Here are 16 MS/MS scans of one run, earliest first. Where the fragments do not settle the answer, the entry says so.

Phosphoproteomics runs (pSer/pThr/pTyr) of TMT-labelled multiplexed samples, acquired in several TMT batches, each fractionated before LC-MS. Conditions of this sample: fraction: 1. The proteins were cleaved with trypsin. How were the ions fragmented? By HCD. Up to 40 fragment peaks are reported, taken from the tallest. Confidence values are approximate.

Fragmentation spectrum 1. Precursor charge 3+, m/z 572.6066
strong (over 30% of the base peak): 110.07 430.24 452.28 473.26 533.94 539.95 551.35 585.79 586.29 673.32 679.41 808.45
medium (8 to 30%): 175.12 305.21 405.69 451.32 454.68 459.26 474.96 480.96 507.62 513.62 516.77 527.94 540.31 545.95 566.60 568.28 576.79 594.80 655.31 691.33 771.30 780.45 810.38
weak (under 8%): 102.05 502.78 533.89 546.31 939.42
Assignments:
175.12,y1
430.24,y4
771.30,y7
454.68,y8++
452.28,b1
551.35,b2
679.41,b3
808.45,b4
473.26,b5++
516.77,b6++
586.29,y6-H3PO4
673.32,y7-H3PO4
810.38,y8-H3PO4
405.69,y8-H3PO4++
939.42,y9-H3PO4
594.80,b8-H3PO4++
780.45,a4
539.95,precursor-H3PO4+++
566.60,precursor-H2O+++
102.05,imm E
110.07,imm H
305.21,tag ion
Match: [TMTpro]-FVQEHSSS[Phospho]PGTR [good]; or [TMTpro]-FVQEHSS[Phospho]SPGTR [speculative]
Modified residues: a TMTpro tag on the N-terminus and phosphorylation on S8
Error: -1.2 ppm
Neutral mass: 1714.798 Da

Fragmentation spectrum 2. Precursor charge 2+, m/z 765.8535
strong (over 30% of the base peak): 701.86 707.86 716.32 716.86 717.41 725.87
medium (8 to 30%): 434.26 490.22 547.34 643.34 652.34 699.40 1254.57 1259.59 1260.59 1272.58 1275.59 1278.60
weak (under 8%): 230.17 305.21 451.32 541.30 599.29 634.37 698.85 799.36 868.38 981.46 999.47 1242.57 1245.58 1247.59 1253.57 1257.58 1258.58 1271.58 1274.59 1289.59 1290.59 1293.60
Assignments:
490.22,y4
716.32,y6
434.26,b1
547.34,b2
634.37,b3
599.29,b7++
799.36,y7-H3PO4
999.47,y9-H3PO4
717.41,b4-H3PO4
643.34,b9-H3PO4++
716.86,precursor-H3PO4++
305.21,tag ion
Match: [TMTpro]-ELST[Phospho]PERGEE [firm]
Modified residues: a TMTpro tag on the N-terminus and phosphorylation on T4
Error: -0.7 ppm
Neutral mass: 1529.692 Da

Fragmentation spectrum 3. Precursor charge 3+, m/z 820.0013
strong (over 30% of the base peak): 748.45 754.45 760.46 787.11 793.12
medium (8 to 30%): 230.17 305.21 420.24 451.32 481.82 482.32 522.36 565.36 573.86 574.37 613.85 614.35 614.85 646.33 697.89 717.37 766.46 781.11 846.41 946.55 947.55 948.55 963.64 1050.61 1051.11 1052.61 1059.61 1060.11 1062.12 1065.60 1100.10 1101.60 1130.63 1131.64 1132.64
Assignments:
420.24,b1
646.33,b3
717.37,b4
846.41,b5
305.21,tag ion
Match: [TMTpro]-DPEAETQEETTS[Phospho]EGS[Phospho]IDR [speculative]; or [TMTpro]-DPEAETQEET[Phospho]TSEGS[Phospho]IDR [speculative]; or [TMTpro]-DPEAETQEETT[Phospho]SEGS[Phospho]IDR [speculative]; or [TMTpro]-DPEAET[Phospho]QEETTSEGS[Phospho]IDR [speculative]
Neutral mass: 2456.982 Da

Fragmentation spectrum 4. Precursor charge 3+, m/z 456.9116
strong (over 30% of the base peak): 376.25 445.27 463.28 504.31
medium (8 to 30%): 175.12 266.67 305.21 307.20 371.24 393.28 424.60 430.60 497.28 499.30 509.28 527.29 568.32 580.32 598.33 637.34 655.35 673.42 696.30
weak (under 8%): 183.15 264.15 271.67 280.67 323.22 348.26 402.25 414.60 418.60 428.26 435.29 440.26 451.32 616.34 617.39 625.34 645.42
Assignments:
175.12,y1
371.24,y3
696.30,y6
376.25,b1
463.28,b2
673.42,b4
440.26,y4-H3PO4
527.29,y5-H3PO4
264.15,y5-H3PO4++
598.33,y6-H3PO4
445.27,b2-H2O
348.26,a1
435.29,a2
645.42,a4
305.21,tag ion
Match: [TMTpro]-ASPLASS[Phospho]PVR [good]
Modified residues: a TMTpro tag on the N-terminus and phosphorylation on S7
Error: -0.4 ppm
Neutral mass: 1367.713 Da

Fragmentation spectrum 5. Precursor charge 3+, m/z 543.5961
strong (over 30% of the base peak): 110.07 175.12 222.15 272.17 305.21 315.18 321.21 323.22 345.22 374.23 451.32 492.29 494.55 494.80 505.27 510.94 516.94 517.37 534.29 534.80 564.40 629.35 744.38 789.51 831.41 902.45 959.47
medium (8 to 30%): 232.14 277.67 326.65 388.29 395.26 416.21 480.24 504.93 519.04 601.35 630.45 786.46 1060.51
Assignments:
175.12,y1
232.14,y2
345.22,y3
492.29,y4
629.35,y5
315.18,y5++
744.38,y6
831.41,y7
416.21,y7++
902.45,y8
959.47,y9
480.24,y9++
1060.51,y10
510.94,precursor-H3PO4+++
110.07,imm H
305.21,tag ion
Match: [TMTpro]-S[Phospho]PTGASDHFLGR [firm]
Modified residues: a TMTpro tag on the N-terminus and phosphorylation on S1
Error: -1.0 ppm
Neutral mass: 1627.766 Da

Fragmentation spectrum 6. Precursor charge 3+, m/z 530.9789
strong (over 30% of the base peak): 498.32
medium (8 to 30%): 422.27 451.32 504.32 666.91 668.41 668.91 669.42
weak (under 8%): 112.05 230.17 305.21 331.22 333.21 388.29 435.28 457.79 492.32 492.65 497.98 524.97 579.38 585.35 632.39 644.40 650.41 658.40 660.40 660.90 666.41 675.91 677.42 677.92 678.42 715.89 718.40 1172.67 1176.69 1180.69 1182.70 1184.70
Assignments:
451.32,y1
579.38,y2
650.41,y3
331.22,b3++
644.40,b3-NH3
422.27,b5-H3PO4++
457.79,b6-H3PO4++
498.32,precursor-H3PO4+++
524.97,precursor-H2O+++
305.21,tag ion
Match: [TMTpro]-SIRLS[Phospho]AQK[TMTpro] [tentative]
Neutral mass: 1589.915 Da

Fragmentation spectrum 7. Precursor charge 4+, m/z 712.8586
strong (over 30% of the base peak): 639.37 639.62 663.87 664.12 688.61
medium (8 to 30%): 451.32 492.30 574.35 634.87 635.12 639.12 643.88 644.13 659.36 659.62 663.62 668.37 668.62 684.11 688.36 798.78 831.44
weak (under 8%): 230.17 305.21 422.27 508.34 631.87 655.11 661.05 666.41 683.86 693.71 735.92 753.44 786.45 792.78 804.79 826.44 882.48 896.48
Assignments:
451.32,y1
666.41,y3
753.44,y4
882.48,y5
735.92,y8-H3PO4++
786.45,y9-H3PO4++
826.44,y9-H2O++
574.35,b3-H3PO4
422.27,b5-H3PO4++
688.36,precursor-H3PO4++++
305.21,tag ion
688.61,precursor-H3PO4++++ iso1
Match: [TMTpro]-LSS[Phospho]LRAS[Phospho]TSK[TMTpro]S[Phospho]ESSQK[TMTpro] [speculative]; or [TMTpro]-LSS[Phospho]LRAS[Phospho]TS[Phospho]K[TMTpro]SESSQK[TMTpro] [speculative]; or [TMTpro]-LS[Phospho]SLRAS[Phospho]TSK[TMTpro]S[Phospho]ESSQK[TMTpro] [speculative]; or [TMTpro]-LS[Phospho]SLRAS[Phospho]TS[Phospho]K[TMTpro]SESSQK[TMTpro] [speculative]
Neutral mass: 2847.405 Da

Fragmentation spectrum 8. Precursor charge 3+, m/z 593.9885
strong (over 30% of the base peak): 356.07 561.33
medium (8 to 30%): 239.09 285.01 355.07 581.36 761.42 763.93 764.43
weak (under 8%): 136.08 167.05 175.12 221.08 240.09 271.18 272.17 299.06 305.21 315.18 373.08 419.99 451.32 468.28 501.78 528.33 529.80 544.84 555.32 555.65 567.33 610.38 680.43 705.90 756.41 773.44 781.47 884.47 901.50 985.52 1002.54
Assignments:
175.12,y1
272.17,y2
271.18,y4++
468.28,b1
581.36,b2
680.43,b3
781.47,b4
610.38,y5-H3PO4
773.44,y6-H3PO4
901.50,y7-H3PO4
1002.54,y8-H3PO4
501.78,y8-H3PO4++
705.90,b9-H3PO4++
561.33,precursor-H3PO4+++
136.08,imm Y
305.21,tag ion
Match: [TMTpro]-YIVTQYS[Phospho]LRPR [firm]
Modified residues: a TMTpro tag on the N-terminus and phosphorylation on S7
Error: +1.8 ppm
Neutral mass: 1778.944 Da

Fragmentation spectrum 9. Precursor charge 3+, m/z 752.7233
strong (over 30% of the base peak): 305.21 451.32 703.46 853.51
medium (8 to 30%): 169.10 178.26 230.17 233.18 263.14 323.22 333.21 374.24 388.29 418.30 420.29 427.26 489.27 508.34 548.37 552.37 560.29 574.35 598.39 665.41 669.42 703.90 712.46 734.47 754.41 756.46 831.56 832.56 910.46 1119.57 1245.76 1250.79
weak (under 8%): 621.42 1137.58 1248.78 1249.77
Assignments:
451.32,y1
598.39,y2
669.42,y3
756.46,y4
853.51,y5
427.26,y5++
754.41,b5
910.46,b7-H3PO4
1137.58,b9-H3PO4
305.21,tag ion
Match: [TMTpro]-GFGTSS[Phospho]SLNPAPSAFK[TMTpro] [tentative]; or [TMTpro]-GFGTSSS[Phospho]LNPAPSAFK[TMTpro] [speculative]
Neutral mass: 2255.148 Da

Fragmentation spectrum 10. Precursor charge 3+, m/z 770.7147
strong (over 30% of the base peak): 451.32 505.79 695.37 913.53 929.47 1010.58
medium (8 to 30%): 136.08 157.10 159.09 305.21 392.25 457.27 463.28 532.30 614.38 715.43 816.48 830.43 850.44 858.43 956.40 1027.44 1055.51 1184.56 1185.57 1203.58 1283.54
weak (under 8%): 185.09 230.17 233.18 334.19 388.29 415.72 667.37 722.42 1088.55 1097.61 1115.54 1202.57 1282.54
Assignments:
451.32,y1
614.38,y2
715.43,y3
816.48,y4
913.53,y5
457.27,y5++
1010.58,y6
505.79,y6++
1097.61,y7
392.25,b1
463.28,b2
956.40,b5
1027.44,b6
532.30,b3-H3PO4
695.37,b4-H3PO4
858.43,b5-H3PO4
929.47,b6-H3PO4
1115.54,b7-H3PO4
1202.57,b8-H3PO4
1282.54,b8-H2O
157.10,int SP-CO
185.09,int SP
136.08,imm Y
159.09,imm W
305.21,tag ion
1203.58,b8-H3PO4 iso1
1283.54,b8-H2O iso1
Match: [TMTpro]-SAS[Phospho]YYAWSPPTTYK[TMTpro] [firm]
Modified residues: a TMTpro tag on the N-terminus, phosphorylation on S3 and a TMTpro tag on K14
Error: -1.9 ppm
Neutral mass: 2309.122 Da

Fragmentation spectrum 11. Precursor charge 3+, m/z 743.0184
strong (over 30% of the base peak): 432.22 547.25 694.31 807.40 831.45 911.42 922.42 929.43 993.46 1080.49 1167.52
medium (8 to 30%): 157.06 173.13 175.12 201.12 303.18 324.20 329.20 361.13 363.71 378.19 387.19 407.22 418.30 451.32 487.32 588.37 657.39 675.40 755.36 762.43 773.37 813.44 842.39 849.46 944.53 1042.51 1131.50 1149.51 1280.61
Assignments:
175.12,y1
303.18,y2
432.22,y3
547.25,y4
694.31,y5
807.40,y6
922.42,y7
993.46,y8
1080.49,y9
1167.52,y10
1280.61,y11
418.30,b1
773.37,b4
1149.51,y10-H2O
487.32,b2-H3PO4
588.37,b3-H3PO4
675.40,b4-H3PO4
755.36,b4-H2O
762.43,b5-H3PO4
842.39,b5-H2O
849.46,b6-H3PO4
929.43,b6-H2O
1042.51,b7-H2O
173.13,int SI-CO
201.12,int SI
361.13,int SSAD
Match: [TMTpro]-LS[Phospho]TSSSISSADLFDEQR [good]; or [TMTpro]-LST[Phospho]SSSISSADLFDEQR [speculative]
Modified residues: a TMTpro tag on the N-terminus and phosphorylation on S2
Error: -2.0 ppm
Neutral mass: 2226.033 Da

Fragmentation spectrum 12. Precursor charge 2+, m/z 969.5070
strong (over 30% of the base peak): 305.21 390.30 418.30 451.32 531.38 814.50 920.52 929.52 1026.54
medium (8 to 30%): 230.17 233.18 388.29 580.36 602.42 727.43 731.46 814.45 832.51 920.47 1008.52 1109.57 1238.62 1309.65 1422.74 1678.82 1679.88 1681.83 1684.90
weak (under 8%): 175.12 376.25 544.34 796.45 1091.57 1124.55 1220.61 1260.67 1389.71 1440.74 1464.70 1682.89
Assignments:
451.32,y1
580.36,y2
727.43,y3
814.45,y4
1026.54,y6
418.30,b1
531.38,b2
602.42,b3
731.46,b4
1124.55,b7
796.45,y4-H2O
1008.52,y6-H2O
1109.57,y7-H3PO4
1238.62,y8-H3PO4
1309.65,y9-H3PO4
1422.74,y10-H3PO4
814.50,b5-H3PO4
1260.67,b9-H3PO4
1389.71,b10-H3PO4
390.30,a1
920.52,precursor-H3PO4++
305.21,tag ion
Match: [TMTpro]-ILAET[Phospho]PDSFEK[TMTpro] [firm]
Modified residues: a TMTpro tag on the N-terminus, phosphorylation on T5 and a TMTpro tag on K11
Error: -2.6 ppm
Neutral mass: 1936.999 Da

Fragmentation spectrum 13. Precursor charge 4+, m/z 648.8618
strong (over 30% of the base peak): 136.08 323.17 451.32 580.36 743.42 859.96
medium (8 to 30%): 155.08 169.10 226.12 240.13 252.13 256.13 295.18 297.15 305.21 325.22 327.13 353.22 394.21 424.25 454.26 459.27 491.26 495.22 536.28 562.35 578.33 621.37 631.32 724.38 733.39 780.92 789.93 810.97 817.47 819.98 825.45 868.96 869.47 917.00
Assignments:
451.32,y1
580.36,y2
743.42,y3
733.39,b10++
789.93,b11++
825.45,b12++
868.96,b13++
562.35,y2-H2O
817.47,b5-H3PO4
724.38,b10-H2O++
780.92,b11-H2O++
819.98,b13-H3PO4++
859.96,b13-H2O++
136.08,imm Y
305.21,tag ion
869.47,b13++ iso1
Match: [TMTpro]-QTITS[Phospho]PRPISIASIYEK[TMTpro] [tentative]; or [TMTpro]-QT[Phospho]ITSPRPISIASIYEK[TMTpro] [speculative]; or [TMTpro]-QTIT[Phospho]SPRPISIASIYEK[TMTpro] [speculative]
Neutral mass: 2591.418 Da

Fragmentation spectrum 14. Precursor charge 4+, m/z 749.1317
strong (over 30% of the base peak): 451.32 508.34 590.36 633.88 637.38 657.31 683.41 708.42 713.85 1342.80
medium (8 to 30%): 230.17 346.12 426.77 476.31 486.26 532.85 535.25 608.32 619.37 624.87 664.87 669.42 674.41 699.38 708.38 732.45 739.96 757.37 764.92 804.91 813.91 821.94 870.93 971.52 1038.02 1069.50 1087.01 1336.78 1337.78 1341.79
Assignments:
451.32,y1
508.34,y2
637.38,y3
708.42,y4
1069.50,b7
535.25,b7++
657.31,b9++
713.85,b10++
757.37,b11++
813.91,b12++
870.93,b13++
1087.01,b17++
619.37,y3-H2O
683.41,b4-NH3
971.52,b7-H3PO4
486.26,b7-H3PO4++
608.32,b9-H3PO4++
664.87,b10-H3PO4++
708.38,b11-H3PO4++
764.92,b12-H3PO4++
804.91,b12-H2O++
821.94,b13-H3PO4++
1038.02,b17-H3PO4++
346.12,int TED
Match: [TMTpro]-RPAAS[Phospho]SDPFLSLNSTEDLAEGK[TMTpro] [fair]; or [TMTpro]-RPAASS[Phospho]DPFLSLNSTEDLAEGK[TMTpro] [speculative]
Neutral mass: 2992.498 Da

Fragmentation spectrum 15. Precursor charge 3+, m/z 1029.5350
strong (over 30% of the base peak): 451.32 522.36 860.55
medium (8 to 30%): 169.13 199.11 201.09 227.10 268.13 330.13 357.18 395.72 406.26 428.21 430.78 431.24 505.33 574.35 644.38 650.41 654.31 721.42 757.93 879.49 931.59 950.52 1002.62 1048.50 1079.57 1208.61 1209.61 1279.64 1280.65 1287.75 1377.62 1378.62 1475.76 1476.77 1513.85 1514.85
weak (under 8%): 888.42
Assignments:
451.32,y1
522.36,y2
650.41,y3
860.55,y5
430.78,y5++
931.59,y6
1002.62,y7
1287.75,y10
644.38,y10++
1513.85,y12
406.26,b1
505.33,b2
1048.50,b7
1377.62,b10
574.35,b3-H3PO4
721.42,b4-H3PO4
888.42,b5-H2O
879.49,b6-H3PO4
950.52,b7-H3PO4
1079.57,b8-H3PO4
1208.61,b9-H3PO4
1279.64,b10-H3PO4
1475.76,b12-H3PO4
199.11,int PE-CO
201.09,int AE
227.10,int PE
330.13,int AEE
357.18,int PSTA
428.21,int PSTAA
1209.61,b9-H3PO4 iso1
1280.65,b10-H3PO4 iso1
1378.62,b10 iso1
1476.77,b12-H3PO4 iso1
1514.85,y12 iso1
Match: [TMTpro]-TVS[Phospho]FSAAEEAPVPEPSTAAPLQAK[TMTpro] [good]
Modified residues: a TMTpro tag on the N-terminus, phosphorylation on S3 and a TMTpro tag on K24
Error: -1.2 ppm
Neutral mass: 3085.583 Da

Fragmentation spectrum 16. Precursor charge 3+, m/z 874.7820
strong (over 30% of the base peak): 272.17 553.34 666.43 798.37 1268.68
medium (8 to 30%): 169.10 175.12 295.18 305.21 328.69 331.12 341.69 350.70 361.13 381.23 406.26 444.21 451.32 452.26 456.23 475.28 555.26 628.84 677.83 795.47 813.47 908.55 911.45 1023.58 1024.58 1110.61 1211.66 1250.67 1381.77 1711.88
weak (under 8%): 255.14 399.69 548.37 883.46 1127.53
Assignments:
175.12,y1
272.17,y2
553.34,y5
666.43,y6
795.47,y7
908.55,y8
1023.58,y9
1110.61,y10
1211.66,y11
1268.68,y12
1381.77,y13
1711.88,y16
406.26,b1
798.37,b4
911.45,b5
1127.53,b7
255.14,y2-NH3
1250.67,y12-H2O
475.28,b2-H3PO4
813.47,b5-H3PO4
883.46,a5
169.10,int PA
331.12,int SEN
361.13,int GTSD
444.21,int LSEN
305.21,tag ion
1024.58,y9 iso1
Match: [TMTpro]-TS[Phospho]PQLSENLGTSDLELPAIPR [firm]
Modified residues: a TMTpro tag on the N-terminus and phosphorylation on S2
Error: -1.2 ppm
Neutral mass: 2621.324 Da